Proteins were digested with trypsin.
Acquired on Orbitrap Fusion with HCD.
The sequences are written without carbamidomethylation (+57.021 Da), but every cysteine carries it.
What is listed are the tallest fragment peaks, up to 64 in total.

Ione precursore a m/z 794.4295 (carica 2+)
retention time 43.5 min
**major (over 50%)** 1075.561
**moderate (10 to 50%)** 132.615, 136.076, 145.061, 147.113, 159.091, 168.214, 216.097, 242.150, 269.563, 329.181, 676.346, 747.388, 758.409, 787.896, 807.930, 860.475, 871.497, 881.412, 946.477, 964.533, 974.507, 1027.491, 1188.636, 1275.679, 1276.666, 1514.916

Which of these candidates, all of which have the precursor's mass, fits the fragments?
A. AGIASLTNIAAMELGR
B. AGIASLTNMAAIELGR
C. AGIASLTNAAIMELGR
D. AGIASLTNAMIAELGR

Candidate A.

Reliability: confident, 99%
Fragment matches:
| m/z | ion |
|---|---|
| 676.346 | y6 |
| 747.388 | y7 +A |
| 860.475 | y8 +I |
| 974.507 | y9 +N |
| 1075.561 | y10 +T |
| 1188.636 | y11 +L |
| 1275.679 | y12 +S |
| 242.150 | b3 +AGI |
| 216.097 | int. TN |
| 329.181 | int. LTN |